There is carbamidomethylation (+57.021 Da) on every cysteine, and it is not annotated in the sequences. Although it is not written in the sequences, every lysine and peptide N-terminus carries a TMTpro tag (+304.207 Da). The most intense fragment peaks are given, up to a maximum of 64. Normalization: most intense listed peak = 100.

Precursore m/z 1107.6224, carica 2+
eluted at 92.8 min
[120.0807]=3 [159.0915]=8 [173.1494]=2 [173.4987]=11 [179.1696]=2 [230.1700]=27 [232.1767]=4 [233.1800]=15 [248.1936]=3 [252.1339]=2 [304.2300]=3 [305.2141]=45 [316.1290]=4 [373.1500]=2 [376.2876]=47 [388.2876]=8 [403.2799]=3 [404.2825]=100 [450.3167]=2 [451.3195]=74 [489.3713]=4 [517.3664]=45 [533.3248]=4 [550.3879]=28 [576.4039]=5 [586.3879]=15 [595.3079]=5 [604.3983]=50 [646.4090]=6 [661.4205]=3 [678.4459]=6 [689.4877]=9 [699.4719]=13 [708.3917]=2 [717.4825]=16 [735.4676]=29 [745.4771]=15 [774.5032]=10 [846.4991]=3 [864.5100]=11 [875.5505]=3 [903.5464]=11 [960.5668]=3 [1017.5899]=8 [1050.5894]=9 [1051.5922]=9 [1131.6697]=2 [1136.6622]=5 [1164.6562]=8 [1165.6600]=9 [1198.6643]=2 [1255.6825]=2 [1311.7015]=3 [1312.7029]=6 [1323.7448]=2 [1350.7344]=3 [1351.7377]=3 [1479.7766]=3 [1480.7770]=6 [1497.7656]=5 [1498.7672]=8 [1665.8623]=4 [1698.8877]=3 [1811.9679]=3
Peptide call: VLSIGEGGFWEGQVK
Probability: 0.99
Formula: C90[13C]14H162N20[15N]4O28
Calculated mass: 2213.2341 Da
Mass error: -1.8 ppm
Explained intensity: 81%
Bond coverage: 14 of 14
Source protein: SH3 and multiple ankyrin repeat domains protein 1 (Shank1, Q9WV48)
Protein positions: 583-597
Taxon: Rattus norvegicus
Stretches of unproven order: none
Ions assigned: 120.0807 [imm. F], 159.0915 [imm. W], 305.2141 [intact tag], 316.1290 [WE internal], 373.1500 [WEG internal], 376.2876 [a1], 404.2825 [b1], 451.3195 [y1], 489.3713 [a2], 517.3664 [b2], 550.3879 [y2], 576.4039 [a3], 586.3879 [b3-H2O], 604.3983 [b3], 661.4205 [y3-NH3], 678.4459 [y3], 689.4877 [a4], 699.4719 [b4-H2O], 717.4825 [b4], 735.4676 [y4], 774.5032 [b5], 846.4991 [y5-H2O], 864.5100 [y5], 875.5505 [a6], 903.5464 [b6], 960.5668 [b7], 1017.5899 [b8], 1050.5894 [y6], 1051.5922 [y6 iso1], 1136.6622 [a9], 1164.6562 [b9], 1165.6600 [b9 iso1], 1311.7015 [y9], 1350.7344 [b10], 1351.7377 [b10 iso1], 1479.7766 [b11], 1497.7656 [y11], 1498.7672 [y11 iso1]

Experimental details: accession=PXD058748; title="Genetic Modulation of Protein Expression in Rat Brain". The sample is from Rattus norvegicus. The sample: material: whole brain. Digestion was done with trypsin. Acquired on Orbitrap Fusion with HCD.